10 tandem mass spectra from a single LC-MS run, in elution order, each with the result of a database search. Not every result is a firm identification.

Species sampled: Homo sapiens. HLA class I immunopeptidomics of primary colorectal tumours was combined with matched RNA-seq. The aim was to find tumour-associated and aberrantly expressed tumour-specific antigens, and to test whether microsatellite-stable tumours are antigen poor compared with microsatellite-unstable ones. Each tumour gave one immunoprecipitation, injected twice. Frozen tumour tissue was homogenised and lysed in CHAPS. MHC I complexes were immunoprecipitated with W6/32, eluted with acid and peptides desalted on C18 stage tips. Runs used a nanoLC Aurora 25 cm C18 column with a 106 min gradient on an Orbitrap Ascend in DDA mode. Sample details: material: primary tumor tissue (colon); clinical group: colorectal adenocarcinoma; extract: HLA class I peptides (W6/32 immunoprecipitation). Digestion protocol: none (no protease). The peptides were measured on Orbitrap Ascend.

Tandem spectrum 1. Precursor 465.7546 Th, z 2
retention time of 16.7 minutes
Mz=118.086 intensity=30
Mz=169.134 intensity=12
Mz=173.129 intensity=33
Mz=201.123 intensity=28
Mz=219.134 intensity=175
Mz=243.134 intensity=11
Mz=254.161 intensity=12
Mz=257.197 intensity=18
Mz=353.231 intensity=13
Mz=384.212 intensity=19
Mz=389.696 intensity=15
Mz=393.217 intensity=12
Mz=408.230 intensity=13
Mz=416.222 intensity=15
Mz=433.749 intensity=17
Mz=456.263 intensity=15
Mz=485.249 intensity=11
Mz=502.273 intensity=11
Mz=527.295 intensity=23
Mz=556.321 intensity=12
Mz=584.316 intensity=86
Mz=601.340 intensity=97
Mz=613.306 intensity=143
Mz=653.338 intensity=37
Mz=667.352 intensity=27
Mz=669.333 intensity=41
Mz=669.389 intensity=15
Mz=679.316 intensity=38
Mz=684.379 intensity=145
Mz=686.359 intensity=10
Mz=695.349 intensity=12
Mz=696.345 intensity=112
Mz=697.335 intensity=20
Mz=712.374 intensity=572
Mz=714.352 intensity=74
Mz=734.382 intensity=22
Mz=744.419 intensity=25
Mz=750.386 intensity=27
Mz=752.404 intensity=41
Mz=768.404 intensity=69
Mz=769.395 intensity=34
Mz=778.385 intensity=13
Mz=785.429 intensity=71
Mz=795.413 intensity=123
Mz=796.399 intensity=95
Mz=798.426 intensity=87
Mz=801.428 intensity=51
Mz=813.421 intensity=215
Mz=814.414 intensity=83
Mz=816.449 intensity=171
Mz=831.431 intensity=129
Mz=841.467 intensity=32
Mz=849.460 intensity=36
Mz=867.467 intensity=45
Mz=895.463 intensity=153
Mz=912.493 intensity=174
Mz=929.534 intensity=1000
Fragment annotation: 118.09 (y1 +V); 219.13 (y2 +T); 734.38 (y7); 831.43 (y8 +P); 416.22 (y8++); 353.23 (b3 +VPR); 527.30 (b5 +SS); 584.32 (b6 +G); 712.37 (b7 +Q); 813.42 (b8 +T); 201.12 (y2-H2O); 814.41 (y8-NH3); 695.35 (b7-NH3); 795.41 (b8-H2O); 796.40 (b8-NH3); 169.13 (a2); 556.32 (a6); 684.38 (a7); 785.43 (a8); 485.25 (internal PRSSG); 613.31 (internal PRSSGQ)
Possible identities:
  VPRSSGQTV - very strong
Chemical formula: C38H67N13O14
Error: +1.7 ppm
Intensity explained: 44%
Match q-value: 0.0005
Order not fixed by the main ion series: none

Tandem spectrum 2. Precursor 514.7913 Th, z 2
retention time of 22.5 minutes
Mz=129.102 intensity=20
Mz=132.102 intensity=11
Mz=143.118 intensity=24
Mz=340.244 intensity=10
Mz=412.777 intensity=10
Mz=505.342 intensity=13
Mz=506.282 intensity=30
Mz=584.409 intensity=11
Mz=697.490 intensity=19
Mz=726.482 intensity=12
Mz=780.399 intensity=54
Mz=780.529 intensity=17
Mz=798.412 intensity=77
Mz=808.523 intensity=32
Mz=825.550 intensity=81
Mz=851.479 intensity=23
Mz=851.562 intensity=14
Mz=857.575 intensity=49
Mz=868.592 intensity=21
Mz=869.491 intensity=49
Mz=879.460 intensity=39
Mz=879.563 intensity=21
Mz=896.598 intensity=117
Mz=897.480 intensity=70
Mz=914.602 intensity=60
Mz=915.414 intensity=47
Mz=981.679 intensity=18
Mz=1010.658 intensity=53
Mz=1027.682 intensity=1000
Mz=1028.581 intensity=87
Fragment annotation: 132.10 (y1 +L); 798.41 (b9); 897.48 (b10 +V); 780.40 (b9-H2O); 879.46 (b10-H2O); 506.28 (prec-NH3++)
Possible identities:
  KPKDAGGGSVL - weak
  KGIHSSSTVL - very weak
The fragments do not clearly separate these candidates.

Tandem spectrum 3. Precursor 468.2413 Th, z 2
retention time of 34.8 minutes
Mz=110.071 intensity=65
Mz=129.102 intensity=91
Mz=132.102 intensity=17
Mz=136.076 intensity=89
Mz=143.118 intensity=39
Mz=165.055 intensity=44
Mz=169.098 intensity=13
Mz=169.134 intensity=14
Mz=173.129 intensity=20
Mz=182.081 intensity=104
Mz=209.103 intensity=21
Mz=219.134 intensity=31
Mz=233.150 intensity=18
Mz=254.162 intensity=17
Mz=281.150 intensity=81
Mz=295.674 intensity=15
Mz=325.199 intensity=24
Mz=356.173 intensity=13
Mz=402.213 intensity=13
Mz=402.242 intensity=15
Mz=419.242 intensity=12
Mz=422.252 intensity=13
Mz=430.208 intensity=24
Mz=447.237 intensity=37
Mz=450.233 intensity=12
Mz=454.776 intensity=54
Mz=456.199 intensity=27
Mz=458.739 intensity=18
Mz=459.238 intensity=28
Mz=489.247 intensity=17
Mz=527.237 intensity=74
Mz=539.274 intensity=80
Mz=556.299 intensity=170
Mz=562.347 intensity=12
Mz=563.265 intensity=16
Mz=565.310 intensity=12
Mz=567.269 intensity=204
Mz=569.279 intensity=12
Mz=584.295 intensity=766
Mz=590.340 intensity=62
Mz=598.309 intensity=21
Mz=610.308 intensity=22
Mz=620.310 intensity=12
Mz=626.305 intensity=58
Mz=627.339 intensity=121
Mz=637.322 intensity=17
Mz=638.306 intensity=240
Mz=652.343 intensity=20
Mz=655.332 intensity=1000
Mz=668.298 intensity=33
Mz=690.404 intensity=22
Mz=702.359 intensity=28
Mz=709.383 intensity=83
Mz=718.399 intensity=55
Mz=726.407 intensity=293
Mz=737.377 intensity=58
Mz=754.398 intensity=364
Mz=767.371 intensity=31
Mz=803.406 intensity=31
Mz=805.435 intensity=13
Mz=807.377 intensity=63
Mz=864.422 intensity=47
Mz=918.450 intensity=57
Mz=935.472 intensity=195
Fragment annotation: 182.08 (y1 +Y); 281.15 (y2 +V); 489.25 (y4 +HA); 807.38 (y7 +GNF); 447.24 (b4); 584.30 (b5 +H); 655.33 (b6 +A); 754.40 (b7 +V); 169.10 (b2-NH3); 430.21 (b4-NH3); 567.27 (b5-NH3); 637.32 (b6-H2O); 638.31 (b6-NH3); 737.38 (b7-NH3); 419.24 (a4); 556.30 (a5); 627.34 (a6); 726.41 (a7); 459.24 (prec-H2O++); 935.47 (prec); 209.10 (internal HA); 356.17 (internal FHA); 456.20 (internal GNFH); 110.07 (H immonium); 136.08 (Y immonium)
Possible identities:
  KGNFHAVY - very strong
Chemical formula: C44H62N12O11
Error: +2.1 ppm
Intensity explained: 76%
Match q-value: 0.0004
Order not fixed by the main ion series: G2-F4
Further peaks fit a co-eluting peptide: RPAPPAQSL, 2+, precursor 468.77. Ions: 132.10 (y1); 219.13 (y2); 254.16 (b2); 325.20 (b3); 422.25 (b4); 590.34 (b6); 718.40 (b7); 805.44 (b8)

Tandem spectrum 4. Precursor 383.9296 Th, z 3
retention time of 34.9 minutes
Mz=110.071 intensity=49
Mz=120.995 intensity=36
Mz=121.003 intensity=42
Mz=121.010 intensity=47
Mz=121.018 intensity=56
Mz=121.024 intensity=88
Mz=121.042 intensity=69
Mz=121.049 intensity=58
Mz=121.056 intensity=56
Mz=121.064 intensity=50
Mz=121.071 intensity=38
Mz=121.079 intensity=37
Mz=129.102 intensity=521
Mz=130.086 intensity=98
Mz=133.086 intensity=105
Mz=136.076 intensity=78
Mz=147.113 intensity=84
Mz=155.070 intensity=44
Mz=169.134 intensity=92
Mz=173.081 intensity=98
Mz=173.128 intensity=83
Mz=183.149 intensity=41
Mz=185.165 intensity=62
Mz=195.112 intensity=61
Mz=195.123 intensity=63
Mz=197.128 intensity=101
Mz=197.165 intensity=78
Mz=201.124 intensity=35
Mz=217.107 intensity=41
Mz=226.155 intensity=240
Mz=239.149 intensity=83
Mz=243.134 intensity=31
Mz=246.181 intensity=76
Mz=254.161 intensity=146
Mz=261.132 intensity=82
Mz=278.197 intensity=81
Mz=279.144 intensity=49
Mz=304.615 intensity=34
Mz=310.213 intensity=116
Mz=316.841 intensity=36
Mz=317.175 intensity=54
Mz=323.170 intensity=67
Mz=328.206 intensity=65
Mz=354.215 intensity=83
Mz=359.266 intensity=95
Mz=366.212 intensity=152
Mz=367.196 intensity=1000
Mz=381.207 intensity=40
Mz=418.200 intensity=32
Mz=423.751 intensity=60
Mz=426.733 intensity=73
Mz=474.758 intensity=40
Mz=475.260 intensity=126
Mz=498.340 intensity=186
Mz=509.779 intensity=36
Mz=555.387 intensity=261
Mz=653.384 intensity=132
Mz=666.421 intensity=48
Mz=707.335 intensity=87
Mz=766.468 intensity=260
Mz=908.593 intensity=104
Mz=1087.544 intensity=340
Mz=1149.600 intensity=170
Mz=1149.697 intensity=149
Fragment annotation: 147.11 (y1 +K); 246.18 (y2 +V); 359.27 (y3 +I); 555.39 (y5 +PV); 278.20 (y5++); 908.59 (y8 +PKQ); 129.10 (y1-H2O); 130.09 (y1-NH3); 666.42 (y6-NH3)
Possible identities:
  KLPKQPVIVK - strong
Chemical formula: C55H100N14O12
Error: +2.1 ppm
Intensity explained: 20%
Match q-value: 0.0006
Order not fixed by the main ion series: K1-L2, P3-Q5, P6-V7

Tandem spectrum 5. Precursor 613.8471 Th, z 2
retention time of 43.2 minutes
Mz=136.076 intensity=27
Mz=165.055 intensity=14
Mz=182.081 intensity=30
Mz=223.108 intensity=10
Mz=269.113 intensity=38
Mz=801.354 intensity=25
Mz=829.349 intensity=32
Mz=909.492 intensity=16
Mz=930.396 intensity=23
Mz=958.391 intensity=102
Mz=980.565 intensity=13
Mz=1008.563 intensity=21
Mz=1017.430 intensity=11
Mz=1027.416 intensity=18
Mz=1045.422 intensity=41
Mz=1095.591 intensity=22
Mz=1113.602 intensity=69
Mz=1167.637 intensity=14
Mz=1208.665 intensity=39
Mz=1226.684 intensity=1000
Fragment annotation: 909.49 (b8); 1008.56 (b9 +V); 1095.59 (b10 +S); 980.57 (a9); 1226.68 (prec)
Possible identities:
  RPRPTEATVSL - strong
Chemical formula: C52H91N17O17
Error: +1.4 ppm
Intensity explained: 68%
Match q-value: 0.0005
Order not fixed by the main ion series: R1-T8

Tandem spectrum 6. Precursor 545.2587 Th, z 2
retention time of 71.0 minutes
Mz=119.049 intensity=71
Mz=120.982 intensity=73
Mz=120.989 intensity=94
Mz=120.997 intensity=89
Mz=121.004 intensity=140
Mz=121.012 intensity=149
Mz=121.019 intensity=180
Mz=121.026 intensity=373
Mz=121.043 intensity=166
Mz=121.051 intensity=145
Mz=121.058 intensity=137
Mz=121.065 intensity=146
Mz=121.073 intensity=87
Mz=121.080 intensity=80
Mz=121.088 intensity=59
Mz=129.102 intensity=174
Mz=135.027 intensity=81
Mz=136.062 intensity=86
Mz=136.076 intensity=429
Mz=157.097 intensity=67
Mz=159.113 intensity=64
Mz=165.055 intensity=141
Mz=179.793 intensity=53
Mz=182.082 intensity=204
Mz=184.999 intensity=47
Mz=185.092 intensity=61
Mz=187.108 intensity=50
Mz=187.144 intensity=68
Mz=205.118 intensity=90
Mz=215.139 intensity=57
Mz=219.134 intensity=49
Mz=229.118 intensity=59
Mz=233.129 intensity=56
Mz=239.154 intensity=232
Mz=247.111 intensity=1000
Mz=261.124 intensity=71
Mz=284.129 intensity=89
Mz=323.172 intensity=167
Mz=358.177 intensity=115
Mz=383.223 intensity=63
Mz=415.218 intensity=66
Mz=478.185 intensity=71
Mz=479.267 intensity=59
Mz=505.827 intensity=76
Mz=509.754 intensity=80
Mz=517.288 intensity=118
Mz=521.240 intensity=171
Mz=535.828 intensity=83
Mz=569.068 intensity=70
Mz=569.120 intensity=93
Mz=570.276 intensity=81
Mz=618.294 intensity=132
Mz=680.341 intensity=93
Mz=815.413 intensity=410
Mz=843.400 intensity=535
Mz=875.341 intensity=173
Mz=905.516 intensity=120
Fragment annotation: 247.11 (y2 +PM); 261.12 (b2 +YP); 358.18 (b3 +P); 521.24 (b4 +Y); 618.29 (b5 +P); 843.40 (b7 +PQ); 233.13 (a2); 815.41 (a7); 323.17 (internal PPQ); 680.34 (internal PPYPPQ); 136.08 (Y immonium)
Possible identities:
  YPPYPPQPM - very strong
Chemical formula: C53H72N10O13S
Error: +2.5 ppm
Intensity explained: 40%
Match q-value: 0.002
Order not fixed by the main ion series: Y1-P2, P6-Q7, P8-M9

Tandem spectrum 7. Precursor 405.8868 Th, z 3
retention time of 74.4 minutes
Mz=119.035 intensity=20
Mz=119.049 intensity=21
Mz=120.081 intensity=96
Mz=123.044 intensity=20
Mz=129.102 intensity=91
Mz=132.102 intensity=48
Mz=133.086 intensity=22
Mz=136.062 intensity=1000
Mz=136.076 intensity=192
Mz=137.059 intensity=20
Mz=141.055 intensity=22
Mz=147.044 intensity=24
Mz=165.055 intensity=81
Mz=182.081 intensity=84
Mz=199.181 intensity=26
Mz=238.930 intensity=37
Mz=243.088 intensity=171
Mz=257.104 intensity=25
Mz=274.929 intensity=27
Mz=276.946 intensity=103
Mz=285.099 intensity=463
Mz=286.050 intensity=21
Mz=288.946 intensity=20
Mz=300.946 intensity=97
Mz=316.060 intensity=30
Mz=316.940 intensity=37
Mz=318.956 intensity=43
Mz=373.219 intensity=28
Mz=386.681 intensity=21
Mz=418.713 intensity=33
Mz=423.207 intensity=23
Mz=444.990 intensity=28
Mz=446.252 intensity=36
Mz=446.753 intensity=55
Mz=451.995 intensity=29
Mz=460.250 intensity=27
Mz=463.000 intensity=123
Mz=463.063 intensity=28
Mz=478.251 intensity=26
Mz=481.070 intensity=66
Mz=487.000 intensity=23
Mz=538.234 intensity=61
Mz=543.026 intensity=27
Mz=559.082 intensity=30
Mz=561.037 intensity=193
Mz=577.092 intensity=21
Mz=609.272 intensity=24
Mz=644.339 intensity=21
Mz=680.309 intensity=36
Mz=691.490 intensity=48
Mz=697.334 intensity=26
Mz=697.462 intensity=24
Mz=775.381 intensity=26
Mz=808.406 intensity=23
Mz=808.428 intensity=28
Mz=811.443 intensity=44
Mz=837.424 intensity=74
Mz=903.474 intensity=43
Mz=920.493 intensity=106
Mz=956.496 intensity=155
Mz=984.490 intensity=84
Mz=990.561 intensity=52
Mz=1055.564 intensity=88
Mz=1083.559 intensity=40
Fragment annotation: 182.08 (y1 +Y); 423.21 (b3 +KMY); 538.23 (b4 +D); 609.27 (b5 +A); 680.31 (b6 +A); 808.41 (b7 +K); 903.47 (b8-H2O); 136.08 (Y immonium)
Possible identities:
  KMYDAAKLLY - strong
Chemical formula: C57H90N12O15S
Error: +1.3 ppm
Intensity explained: 10%
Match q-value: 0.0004
Order not fixed by the main ion series: K1-Y3

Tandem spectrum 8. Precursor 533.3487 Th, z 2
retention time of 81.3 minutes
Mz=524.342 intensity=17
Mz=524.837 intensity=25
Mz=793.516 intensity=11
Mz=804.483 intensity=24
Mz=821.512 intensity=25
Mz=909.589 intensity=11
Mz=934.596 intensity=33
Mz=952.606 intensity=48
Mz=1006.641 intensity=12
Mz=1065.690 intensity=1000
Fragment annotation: 909.59 (y8); 821.51 (b7); 934.60 (b8 +L); 804.48 (b7-NH3); 793.52 (a7); 524.34 (prec-H2O++); 524.84 (prec-NH3++); 1065.69 (prec)
Possible identities:
  RPRNALLLL - strong
Chemical formula: C48H88N16O11
Error: +0.9 ppm
Intensity explained: 95%
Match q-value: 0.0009
Order not fixed by the main ion series: P2-L7

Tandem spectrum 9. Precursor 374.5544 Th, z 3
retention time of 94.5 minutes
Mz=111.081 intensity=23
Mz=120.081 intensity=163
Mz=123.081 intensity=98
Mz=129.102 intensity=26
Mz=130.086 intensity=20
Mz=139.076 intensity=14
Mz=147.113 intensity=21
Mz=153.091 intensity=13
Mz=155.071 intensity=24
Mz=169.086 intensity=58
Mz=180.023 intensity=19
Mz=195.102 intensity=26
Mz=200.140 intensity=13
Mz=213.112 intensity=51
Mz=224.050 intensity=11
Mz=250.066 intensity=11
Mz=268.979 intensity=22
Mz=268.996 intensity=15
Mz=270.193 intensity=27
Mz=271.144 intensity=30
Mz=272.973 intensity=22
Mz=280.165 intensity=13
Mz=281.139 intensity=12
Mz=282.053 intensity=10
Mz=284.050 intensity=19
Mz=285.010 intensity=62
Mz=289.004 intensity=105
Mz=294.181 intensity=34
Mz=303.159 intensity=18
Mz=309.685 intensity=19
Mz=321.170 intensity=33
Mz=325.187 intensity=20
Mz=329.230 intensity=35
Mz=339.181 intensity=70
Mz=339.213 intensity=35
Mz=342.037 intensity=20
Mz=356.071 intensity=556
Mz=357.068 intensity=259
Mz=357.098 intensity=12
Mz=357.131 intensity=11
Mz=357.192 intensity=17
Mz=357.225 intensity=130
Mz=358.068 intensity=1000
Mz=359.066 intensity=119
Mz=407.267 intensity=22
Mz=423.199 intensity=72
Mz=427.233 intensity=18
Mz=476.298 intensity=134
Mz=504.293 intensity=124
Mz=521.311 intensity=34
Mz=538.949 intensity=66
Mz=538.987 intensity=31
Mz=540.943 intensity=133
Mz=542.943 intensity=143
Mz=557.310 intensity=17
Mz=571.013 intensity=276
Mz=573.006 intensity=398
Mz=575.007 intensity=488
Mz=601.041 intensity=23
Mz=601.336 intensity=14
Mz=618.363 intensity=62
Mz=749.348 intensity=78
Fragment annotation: 147.11 (y1 +K); 294.18 (y2 +F); 407.27 (y3 +L); 521.31 (y4 +N); 618.36 (y5 +P); 309.69 (y5++); 270.19 (b2 +RL); 357.23 (b3 +S); 504.29 (b4 +F); 129.10 (y1-H2O); 130.09 (y1-NH3); 339.21 (b3-H2O); 329.23 (a3); 476.30 (a4); 120.08 (F immonium)
Possible identities:
  RLSFPNLFK - strong
Chemical formula: C54H84N14O12
Error: +1.8 ppm
Intensity explained: 16%
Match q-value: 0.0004
Order not fixed by the main ion series: R1-L2

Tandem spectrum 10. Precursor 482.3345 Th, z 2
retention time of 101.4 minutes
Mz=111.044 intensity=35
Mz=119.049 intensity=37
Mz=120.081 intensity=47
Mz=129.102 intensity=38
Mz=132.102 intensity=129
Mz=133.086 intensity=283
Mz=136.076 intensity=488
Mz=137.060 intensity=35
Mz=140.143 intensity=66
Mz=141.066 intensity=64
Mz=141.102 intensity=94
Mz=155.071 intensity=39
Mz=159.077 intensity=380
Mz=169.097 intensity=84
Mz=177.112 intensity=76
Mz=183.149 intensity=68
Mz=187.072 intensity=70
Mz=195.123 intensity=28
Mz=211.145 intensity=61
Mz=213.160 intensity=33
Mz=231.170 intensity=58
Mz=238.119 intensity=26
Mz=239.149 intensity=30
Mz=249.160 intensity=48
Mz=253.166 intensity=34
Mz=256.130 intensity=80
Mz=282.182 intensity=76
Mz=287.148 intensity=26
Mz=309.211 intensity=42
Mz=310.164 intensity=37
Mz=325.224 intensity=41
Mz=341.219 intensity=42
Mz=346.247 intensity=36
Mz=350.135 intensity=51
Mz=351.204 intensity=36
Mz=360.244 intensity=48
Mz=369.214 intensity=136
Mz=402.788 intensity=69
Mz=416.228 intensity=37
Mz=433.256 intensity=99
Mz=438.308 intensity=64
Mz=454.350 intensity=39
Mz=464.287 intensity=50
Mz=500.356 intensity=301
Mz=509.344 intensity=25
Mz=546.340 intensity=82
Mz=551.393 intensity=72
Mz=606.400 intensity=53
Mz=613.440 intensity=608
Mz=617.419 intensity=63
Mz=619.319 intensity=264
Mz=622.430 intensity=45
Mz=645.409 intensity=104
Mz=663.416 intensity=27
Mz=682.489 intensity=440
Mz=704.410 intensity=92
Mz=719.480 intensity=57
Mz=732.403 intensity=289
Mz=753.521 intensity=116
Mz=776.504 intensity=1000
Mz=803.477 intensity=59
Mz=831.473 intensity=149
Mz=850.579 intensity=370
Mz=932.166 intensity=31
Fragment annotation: 132.10 (y1 +L); 682.49 (y6); 753.52 (y7 +A); 850.58 (y8 +P); 211.15 (b2 +LP); 282.18 (b3 +A); 606.40 (b6 +PVK); 719.48 (b7 +L); 360.24 (b7++); 183.15 (a2)
Possible identities:
  LPAPVKLIL - very strong
Chemical formula: C48H86N10O10
Error: +1.7 ppm
Intensity explained: 19%
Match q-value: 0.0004
Order not fixed by the main ion series: P4-K6